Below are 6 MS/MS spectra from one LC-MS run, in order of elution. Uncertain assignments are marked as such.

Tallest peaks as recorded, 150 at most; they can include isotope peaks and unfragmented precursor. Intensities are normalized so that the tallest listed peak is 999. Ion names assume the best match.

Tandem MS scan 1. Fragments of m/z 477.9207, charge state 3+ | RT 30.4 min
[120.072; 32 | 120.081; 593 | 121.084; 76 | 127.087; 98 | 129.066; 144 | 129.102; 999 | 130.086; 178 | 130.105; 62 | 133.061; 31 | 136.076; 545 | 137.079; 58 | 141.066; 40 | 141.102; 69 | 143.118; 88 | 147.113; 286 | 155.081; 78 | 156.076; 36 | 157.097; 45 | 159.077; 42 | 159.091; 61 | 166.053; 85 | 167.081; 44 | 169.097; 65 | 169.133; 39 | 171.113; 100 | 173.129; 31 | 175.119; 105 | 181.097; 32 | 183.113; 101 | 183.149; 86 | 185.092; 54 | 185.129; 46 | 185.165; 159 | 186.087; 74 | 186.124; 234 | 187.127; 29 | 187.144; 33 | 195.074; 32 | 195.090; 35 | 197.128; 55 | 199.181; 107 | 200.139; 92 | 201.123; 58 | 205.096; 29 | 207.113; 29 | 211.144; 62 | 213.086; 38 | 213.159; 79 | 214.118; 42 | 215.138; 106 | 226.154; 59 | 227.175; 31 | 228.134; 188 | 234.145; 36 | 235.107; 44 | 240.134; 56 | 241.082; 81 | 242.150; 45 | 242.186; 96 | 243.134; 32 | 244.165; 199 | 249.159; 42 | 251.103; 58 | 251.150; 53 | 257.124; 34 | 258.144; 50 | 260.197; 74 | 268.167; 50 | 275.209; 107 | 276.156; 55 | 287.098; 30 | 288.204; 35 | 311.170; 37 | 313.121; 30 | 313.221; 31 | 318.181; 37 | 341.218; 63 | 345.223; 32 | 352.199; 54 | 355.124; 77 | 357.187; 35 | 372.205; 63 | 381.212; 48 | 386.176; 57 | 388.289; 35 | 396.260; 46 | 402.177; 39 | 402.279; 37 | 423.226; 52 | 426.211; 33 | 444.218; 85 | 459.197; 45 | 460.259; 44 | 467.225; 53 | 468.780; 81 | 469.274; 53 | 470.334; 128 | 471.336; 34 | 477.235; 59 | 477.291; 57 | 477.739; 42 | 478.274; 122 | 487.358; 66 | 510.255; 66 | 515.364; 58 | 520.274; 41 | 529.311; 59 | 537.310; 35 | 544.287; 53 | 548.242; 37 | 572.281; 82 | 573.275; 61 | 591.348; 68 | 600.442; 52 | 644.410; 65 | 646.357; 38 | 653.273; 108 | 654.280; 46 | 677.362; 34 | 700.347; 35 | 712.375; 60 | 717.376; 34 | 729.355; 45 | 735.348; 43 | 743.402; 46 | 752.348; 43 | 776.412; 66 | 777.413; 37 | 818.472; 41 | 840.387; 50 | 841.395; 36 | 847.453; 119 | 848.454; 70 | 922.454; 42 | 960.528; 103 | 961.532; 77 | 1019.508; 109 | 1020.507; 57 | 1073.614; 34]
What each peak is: 147.113 is y1 | 276.156 is y2 | 423.226 is y3 | 653.273 is y5 | 752.348 is y6 | 922.454 is y8 | 1019.508 is y9 | 510.255 is y9++ | 214.118 is b2 | 129.102 is y1-H2O | 130.086 is y1-NH3 | 258.144 is y2-H2O | 186.124 is a2 | 268.167 is int(PGL) | 396.260 is int(VAKP) | 120.081 is imm(F) | 121.084 is imm(F) M+1 | 130.105 is y1-H2O M+1 | 187.127 is a2 M+1 | 654.280 is y5 M+1 | 1020.507 is y9 M+1
Hits:
* NVAKPGLVDDFEK: 95%
Precursor neutral mass: 1430.740 Da
Residues whose order the peaks leave open: N1-V2, A3-K4, G6-L7

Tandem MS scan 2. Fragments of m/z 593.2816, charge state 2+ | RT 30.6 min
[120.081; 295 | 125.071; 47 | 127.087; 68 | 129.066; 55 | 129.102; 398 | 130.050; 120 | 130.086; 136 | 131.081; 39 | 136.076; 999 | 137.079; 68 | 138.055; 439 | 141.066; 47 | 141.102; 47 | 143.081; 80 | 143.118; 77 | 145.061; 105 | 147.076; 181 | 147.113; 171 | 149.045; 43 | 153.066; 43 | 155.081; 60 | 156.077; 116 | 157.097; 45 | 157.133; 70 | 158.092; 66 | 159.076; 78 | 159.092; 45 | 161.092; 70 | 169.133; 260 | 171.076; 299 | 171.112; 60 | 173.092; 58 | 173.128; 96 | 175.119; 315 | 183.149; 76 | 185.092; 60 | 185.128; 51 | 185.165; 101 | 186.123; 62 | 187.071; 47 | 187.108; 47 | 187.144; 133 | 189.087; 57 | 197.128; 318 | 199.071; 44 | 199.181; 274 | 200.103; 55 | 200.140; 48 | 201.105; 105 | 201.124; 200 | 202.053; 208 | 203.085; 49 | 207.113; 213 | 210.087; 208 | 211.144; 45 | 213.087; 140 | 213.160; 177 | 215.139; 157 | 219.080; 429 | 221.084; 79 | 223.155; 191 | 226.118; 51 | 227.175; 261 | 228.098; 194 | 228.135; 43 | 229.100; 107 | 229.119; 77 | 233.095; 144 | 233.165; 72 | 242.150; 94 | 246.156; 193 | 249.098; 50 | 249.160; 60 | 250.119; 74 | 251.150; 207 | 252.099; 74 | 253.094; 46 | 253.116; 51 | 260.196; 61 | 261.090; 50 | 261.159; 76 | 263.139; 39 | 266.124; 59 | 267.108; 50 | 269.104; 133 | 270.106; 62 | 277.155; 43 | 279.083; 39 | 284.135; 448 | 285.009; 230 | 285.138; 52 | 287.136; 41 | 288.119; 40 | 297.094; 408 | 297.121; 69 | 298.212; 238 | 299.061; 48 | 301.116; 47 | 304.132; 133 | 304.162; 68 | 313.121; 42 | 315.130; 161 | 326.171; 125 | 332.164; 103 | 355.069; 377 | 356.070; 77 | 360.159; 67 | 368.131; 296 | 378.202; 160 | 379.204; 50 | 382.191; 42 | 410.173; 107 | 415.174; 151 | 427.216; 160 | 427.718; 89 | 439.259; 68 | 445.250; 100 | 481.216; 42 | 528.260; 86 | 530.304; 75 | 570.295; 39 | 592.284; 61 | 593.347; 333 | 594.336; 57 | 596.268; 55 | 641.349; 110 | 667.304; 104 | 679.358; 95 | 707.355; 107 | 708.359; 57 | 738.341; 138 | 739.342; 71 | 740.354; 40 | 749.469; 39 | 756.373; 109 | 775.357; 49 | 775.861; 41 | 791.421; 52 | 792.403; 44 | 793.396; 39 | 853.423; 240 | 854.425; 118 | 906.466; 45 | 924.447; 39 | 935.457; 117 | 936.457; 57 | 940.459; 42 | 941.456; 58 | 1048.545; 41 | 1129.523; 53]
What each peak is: 147.076 is y1 | 284.135 is y2 | 415.174 is y3 | 528.260 is y4 | 641.349 is y5 | 756.373 is y6 | 853.423 is y7 | 427.216 is y7++ | 940.459 is y8 | 145.061 is b2 | 129.066 is y1-H2O | 130.050 is y1-NH3 | 266.124 is y2-H2O | 267.108 is y2-NH3 | 228.098 is b3-H2O | 315.130 is b4-H2O | 285.138 is y2 M+1 | 427.718 is y7++ M+1 | 854.425 is y7 M+1
Hits:
* GSTSPDLLMHQ: 90%
Precursor neutral mass: 1184.549 Da
Residues whose order the peaks leave open: G1-S2

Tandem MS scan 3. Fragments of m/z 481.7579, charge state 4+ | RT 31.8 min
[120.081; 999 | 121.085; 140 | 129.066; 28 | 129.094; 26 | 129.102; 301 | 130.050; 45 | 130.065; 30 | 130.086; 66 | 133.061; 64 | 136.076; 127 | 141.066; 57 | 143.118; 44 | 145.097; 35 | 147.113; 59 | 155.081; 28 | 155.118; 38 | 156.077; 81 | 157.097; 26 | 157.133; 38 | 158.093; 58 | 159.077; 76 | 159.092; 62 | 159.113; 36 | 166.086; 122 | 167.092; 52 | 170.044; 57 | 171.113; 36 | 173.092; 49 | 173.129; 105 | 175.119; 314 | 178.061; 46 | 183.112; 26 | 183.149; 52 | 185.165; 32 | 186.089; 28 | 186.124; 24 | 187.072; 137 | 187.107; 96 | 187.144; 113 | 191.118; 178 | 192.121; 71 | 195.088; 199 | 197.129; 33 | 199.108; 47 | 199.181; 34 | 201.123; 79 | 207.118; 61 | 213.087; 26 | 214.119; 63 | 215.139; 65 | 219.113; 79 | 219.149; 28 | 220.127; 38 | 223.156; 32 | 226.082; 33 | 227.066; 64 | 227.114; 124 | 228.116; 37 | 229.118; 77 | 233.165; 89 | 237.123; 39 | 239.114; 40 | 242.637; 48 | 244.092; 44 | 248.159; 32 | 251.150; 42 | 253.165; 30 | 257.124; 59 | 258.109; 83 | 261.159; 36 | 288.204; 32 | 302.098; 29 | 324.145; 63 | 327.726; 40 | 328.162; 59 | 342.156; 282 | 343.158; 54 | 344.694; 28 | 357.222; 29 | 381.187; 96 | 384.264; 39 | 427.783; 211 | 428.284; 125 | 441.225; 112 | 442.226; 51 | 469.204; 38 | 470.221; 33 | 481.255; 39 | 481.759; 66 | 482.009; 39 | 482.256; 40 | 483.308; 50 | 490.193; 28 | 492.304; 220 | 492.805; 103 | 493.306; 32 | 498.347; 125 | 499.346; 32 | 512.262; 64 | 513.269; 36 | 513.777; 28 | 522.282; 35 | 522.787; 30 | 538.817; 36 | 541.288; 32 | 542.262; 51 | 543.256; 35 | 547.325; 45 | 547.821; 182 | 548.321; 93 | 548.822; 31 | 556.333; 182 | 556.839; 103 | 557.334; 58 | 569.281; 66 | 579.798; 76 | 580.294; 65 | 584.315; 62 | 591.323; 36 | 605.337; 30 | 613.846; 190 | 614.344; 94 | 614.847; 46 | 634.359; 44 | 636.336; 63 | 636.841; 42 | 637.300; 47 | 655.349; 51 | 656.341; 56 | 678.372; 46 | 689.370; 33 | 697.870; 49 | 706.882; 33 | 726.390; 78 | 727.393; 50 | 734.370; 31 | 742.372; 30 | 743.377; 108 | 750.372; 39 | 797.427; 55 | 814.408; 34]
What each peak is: 175.119 is y1 | 288.204 is y2 | 327.726 is y5++ | 384.264 is y6++ | 427.783 is y7++ | 492.304 is y8++ | 556.333 is y9++ | 613.846 is y10++ | 678.372 is y11++ | 706.882 is y12++ | 195.088 is b2 | 342.156 is b3 | 441.225 is b4 | 512.262 is b5 | 569.281 is b6 | 158.093 is y1-NH3 | 547.325 is y9-H2O++ | 547.821 is y9-NH3++ | 605.337 is y10-NH3++ | 697.870 is y12-H2O++ | 324.145 is b3-H2O | 167.092 is a2 | 541.288 is a6 | 481.759 is precursor++++ | 129.066 is int(AG) | 143.118 is int(VA-CO) | 159.077 is int(GE-CO) | 171.113 is int(VA) | 173.129 is int(SI-CO) | 183.112 is int(SI-H2O) | 187.072 is int(GE) | 201.123 is int(SI) | 244.092 is int(DQ) | 258.109 is int(QE) | 302.098 is int(GED) | 357.222 is int(SIR) | 120.081 is imm(F) | 121.085 is imm(F) M+1 | 343.158 is b3 M+1 | 428.284 is y7++ M+1 | 442.226 is b4 M+1 | 482.009 is precursor++++ M+1 | 482.256 is precursor++++ M+2 | 492.805 is y8++ M+1 | 493.306 is y8++ M+2 | 513.269 is b5 M+1 | 548.321 is y9-NH3++ M+1 | 548.822 is y9-NH3++ M+2 | 556.839 is y9++ M+1 | 614.344 is y10++ M+1 | 614.847 is y10++ M+2
Hits:
* GHFVAGEDQESIRPLIR: 99%
Precursor neutral mass: 1923.002 Da
Residues whose order the peaks leave open: G1-H2, R13-L15

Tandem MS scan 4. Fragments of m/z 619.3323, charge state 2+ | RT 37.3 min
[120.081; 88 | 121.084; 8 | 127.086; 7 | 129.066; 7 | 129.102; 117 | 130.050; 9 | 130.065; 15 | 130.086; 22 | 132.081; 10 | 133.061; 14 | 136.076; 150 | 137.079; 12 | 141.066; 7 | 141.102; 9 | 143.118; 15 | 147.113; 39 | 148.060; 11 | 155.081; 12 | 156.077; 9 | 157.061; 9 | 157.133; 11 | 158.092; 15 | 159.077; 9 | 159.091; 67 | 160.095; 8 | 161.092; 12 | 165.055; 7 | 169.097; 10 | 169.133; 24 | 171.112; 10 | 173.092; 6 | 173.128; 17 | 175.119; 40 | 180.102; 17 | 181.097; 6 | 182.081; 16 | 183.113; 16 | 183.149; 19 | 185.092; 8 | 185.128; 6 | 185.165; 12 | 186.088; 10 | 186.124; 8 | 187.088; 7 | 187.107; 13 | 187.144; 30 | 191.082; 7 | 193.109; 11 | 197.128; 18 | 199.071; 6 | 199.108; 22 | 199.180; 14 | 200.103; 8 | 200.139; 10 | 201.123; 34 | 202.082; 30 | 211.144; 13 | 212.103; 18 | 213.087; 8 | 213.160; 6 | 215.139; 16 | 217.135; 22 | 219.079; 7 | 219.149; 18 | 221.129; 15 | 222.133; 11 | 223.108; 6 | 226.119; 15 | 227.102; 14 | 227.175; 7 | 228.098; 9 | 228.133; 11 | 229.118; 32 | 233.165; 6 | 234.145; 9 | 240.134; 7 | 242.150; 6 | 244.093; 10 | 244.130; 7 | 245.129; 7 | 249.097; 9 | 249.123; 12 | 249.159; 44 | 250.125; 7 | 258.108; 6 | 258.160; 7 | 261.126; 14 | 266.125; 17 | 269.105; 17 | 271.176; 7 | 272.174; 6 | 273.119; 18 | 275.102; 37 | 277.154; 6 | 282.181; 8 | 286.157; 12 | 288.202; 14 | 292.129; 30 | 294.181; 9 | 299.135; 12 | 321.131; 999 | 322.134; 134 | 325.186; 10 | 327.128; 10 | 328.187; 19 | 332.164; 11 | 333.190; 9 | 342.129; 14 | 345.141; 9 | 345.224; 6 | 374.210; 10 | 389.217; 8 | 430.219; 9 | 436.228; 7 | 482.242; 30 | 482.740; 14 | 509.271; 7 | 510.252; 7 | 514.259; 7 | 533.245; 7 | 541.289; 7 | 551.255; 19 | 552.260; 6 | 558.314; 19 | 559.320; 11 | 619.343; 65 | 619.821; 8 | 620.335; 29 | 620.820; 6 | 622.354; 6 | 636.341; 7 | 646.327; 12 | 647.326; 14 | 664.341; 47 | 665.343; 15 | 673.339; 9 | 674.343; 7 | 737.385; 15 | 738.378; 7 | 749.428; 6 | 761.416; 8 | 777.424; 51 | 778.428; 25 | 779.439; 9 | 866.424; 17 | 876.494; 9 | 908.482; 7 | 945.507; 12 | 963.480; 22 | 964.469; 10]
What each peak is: 161.092 is y2 | 266.125 is b2 | 436.228 is b4 | 551.255 is b5 | 664.341 is b6 | 777.424 is b7 | 389.217 is b7++ | 876.494 is b8 | 258.108 is y3-NH3 | 345.141 is y4-NH3 | 249.097 is b2-NH3 | 533.245 is b5-H2O | 646.327 is b6-H2O | 945.507 is b9-H2O | 636.341 is a6 | 749.428 is a7 | 552.260 is b5 M+1 | 665.343 is b6 M+1 | 778.428 is b7 M+1
Hits:
* HQGIDILVSNAA: 70%
* something unlisted: 30%
Precursor neutral mass: 1236.650 Da

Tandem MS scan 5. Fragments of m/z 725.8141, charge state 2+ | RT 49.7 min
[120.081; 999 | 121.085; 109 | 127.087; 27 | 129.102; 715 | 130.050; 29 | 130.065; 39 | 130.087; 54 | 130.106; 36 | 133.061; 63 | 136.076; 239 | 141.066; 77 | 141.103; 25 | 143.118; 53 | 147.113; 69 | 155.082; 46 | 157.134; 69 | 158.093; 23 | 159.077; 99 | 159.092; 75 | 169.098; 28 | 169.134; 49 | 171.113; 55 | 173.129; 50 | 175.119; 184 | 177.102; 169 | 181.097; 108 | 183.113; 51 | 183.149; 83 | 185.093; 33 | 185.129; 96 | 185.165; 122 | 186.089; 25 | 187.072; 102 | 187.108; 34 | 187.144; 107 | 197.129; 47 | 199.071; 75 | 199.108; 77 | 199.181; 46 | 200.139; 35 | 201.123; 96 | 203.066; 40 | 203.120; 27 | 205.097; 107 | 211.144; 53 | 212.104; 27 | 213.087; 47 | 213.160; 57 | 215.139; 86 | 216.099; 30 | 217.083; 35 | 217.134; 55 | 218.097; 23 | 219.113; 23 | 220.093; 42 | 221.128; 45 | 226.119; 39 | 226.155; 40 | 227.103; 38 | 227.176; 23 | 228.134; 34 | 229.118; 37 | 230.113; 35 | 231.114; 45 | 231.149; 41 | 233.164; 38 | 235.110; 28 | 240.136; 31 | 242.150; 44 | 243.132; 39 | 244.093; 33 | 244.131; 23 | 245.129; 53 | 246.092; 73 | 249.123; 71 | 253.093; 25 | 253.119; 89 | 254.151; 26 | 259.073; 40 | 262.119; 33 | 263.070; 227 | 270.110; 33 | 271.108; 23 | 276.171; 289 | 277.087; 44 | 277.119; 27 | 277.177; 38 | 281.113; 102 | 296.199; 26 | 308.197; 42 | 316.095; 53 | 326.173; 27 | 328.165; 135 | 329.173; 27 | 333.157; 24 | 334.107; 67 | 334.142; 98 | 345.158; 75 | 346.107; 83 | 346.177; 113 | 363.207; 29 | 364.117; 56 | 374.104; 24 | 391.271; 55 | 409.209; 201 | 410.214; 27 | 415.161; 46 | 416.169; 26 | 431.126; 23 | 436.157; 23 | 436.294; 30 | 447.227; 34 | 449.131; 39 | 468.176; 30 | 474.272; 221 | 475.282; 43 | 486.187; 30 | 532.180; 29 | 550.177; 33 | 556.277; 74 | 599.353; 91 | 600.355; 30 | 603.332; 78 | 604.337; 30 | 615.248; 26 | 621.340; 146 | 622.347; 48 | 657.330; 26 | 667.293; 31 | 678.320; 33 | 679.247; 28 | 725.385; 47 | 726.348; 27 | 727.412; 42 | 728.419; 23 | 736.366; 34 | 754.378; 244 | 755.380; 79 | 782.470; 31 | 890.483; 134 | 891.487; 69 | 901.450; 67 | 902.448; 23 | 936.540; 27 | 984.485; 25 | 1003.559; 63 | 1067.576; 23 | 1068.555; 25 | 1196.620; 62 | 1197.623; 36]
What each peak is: 281.113 is y2 | 409.209 is y3 | 556.277 is y4 | 657.330 is y5 | 754.378 is y6 | 901.450 is y7 | 187.072 is b2 | 334.107 is b3 | 449.131 is b4 | 550.177 is b5 | 736.366 is y6-H2O | 984.485 is y8-H2O | 270.110 is b3-CH4SO | 316.095 is b3-H2O | 431.126 is b4-H2O | 486.187 is b5-CH4SO | 679.247 is b6-H2O | 159.077 is a2 | 328.165 is int(TFP-H2O) | 346.107 is int(M(+15.99)DT-H2O) | 346.177 is int(TFP) | 364.117 is int(M(+15.99)DT) | 447.227 is int(TFPT) | 474.272 is int(PTFK) | 621.340 is int(PTFKF) | 120.081 is imm(F) | 121.085 is imm(F) M+1 | 410.214 is y3 M+1 | 622.347 is int(PTFKF) M+1 | 755.380 is y6 M+1 | 902.448 is y7 M+1
Hits:
* GEM(+15.99)DTFPTFKFD: 90%
Precursor neutral mass: 1449.614 Da
Residues whose order the peaks leave open: G1-E2, F11-D12

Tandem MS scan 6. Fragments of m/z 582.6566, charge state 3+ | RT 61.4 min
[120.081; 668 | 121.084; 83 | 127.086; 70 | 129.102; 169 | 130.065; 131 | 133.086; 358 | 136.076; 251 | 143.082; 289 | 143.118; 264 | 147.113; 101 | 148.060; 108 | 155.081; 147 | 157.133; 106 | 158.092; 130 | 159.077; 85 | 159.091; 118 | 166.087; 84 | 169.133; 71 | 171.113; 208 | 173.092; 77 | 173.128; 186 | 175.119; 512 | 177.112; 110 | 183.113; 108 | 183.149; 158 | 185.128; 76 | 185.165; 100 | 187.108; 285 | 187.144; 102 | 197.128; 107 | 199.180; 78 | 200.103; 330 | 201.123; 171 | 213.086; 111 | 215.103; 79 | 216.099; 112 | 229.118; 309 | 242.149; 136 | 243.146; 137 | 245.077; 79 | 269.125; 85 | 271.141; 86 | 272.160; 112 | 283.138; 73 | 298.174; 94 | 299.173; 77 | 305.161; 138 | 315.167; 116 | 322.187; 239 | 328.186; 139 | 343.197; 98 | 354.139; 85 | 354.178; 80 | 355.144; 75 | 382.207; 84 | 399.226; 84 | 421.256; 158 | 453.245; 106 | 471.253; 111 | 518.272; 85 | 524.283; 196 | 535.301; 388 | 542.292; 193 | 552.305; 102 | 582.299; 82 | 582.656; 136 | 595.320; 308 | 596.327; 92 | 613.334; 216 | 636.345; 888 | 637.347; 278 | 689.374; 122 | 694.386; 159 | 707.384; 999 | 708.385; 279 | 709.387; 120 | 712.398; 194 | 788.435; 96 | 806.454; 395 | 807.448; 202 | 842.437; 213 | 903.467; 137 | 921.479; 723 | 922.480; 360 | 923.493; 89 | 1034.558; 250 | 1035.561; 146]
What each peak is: 175.119 is y1 | 322.187 is y2 | 421.256 is y3 | 535.301 is y4 | 636.345 is y5 | 707.384 is y6 | 806.454 is y7 | 921.479 is y8 | 1034.558 is y9 | 143.082 is b2 | 200.103 is b3 | 271.141 is b4 | 542.292 is b7 | 613.334 is b8 | 712.398 is b9 | 158.092 is y1-NH3 | 305.161 is y2-NH3 | 518.272 is y4-NH3 | 689.374 is y6-H2O | 788.435 is y7-H2O | 903.467 is y8-H2O | 354.178 is b5-H2O | 524.283 is b7-H2O | 595.320 is b8-H2O | 694.386 is b9-H2O | 243.146 is a4 | 582.656 is precursor+++ | 143.118 is int(GL-CO) | 155.081 is int(AT-H2O) | 157.133 is int(LA-CO) | 159.077 is int(TG) | 171.113 is int(GL) | 173.092 is int(AT) | 185.128 is int(LA) | 187.108 is int(DV-CO) | 201.123 is int(ID-CO) | 215.103 is int(DV) | 216.099 is int(TN) | 229.118 is int(ID) | 242.149 is int(GLA) | 272.160 is int(TGL) | 315.167 is int(TNV) | 328.186 is int(VID) | 343.197 is int(ATGL) | 399.226 is int(AVID) | 120.081 is imm(F) | 121.084 is imm(F) M+1 | 596.327 is b8-H2O M+1 | 637.347 is y5 M+1 | 708.385 is y6 M+1 | 709.387 is y6 M+2 | 922.480 is y8 M+1 | 1035.561 is y9 M+1
Hits:
* AAGATGLAVIDVATNVFR: 99%
Precursor neutral mass: 1744.948 Da
Residues whose order the peaks leave open: T5-L7

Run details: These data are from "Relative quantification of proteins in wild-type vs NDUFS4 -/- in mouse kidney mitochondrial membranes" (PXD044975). Sampled organism(s): Mus musculus. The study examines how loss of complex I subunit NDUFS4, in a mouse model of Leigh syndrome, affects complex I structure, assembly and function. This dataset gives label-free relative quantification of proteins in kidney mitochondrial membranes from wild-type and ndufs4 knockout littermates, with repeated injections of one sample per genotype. The protein sample was treated with trypsin for digestion. The measurements used Q Exactive HF as the mass spectrometer and HCD for fragmentation.